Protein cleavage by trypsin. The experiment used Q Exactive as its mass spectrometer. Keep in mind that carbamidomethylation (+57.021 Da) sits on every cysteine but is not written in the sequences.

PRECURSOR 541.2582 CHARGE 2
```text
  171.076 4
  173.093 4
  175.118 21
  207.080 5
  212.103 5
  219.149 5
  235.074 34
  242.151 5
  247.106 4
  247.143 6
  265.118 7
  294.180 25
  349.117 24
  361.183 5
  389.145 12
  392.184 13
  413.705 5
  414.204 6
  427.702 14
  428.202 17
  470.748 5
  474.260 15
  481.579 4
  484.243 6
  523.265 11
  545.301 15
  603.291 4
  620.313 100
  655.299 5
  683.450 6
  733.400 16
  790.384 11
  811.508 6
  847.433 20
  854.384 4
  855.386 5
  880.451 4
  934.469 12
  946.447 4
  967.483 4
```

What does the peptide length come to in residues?
Peptide length = 9 residues.

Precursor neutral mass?
1080.502 Da; that is (m/z − 1.00728) times 2.

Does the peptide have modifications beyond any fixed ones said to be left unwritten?
Yes. To be listed: oxidation on M1.

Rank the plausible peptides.
M(+15.99)SNLPNFSR
Confidence: almost certain
Runners-up: -

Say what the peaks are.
{"175.118": "y1", "523.265": "y4", "620.313": "y5", "733.400": "y6", "847.433": "y7", "934.469": "y8", "235.074": "b2", "349.117": "b3", "603.291": "y5-NH3", "171.076": "b2-CH4SO", "207.080": "a2", "212.103": "int(PN)"}